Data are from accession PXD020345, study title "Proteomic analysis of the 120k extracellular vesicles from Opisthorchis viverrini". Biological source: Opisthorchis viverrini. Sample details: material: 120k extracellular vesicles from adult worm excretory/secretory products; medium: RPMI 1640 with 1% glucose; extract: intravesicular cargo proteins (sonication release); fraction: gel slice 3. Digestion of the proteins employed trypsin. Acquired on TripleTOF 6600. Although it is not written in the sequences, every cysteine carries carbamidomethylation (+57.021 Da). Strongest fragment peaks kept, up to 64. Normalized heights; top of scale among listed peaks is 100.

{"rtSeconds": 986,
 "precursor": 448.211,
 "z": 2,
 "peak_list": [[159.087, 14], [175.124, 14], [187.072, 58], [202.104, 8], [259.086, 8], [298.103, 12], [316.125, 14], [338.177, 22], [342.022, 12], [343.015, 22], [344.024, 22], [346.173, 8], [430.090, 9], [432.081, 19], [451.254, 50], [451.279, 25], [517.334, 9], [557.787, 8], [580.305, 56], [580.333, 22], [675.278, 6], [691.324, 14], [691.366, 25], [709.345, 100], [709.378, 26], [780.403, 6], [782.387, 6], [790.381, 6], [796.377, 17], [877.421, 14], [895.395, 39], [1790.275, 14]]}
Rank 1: DAEELYR
Assignment confidence: 0.99
Modified residues: none
Formula: C38H58N10O15
Matched intensity: 52%
Bonds covered: 6 of 6
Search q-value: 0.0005
Protein: Annexin (T265_12643, A0A075AJG1)
Organism: Opisthorchis viverrini
Neutral mass: 894.407 Da
Residues the ladder does not order: none
Explained peaks:
| m/z | ion |
|---|---|
| 175.12 | y1+ |
| 338.18 | y2+ |
| 451.25 | y3+ |
| 580.31 | y4+ |
| 709.35 | y5+ |
| 780.40 | y6+ |
| 187.07 | b2+ |
| 316.13 | b3+ |
| 691.32 | y5-H2O+ |
| 346.17 | y5-H2O++ |
| 298.10 | b3-H2O+ |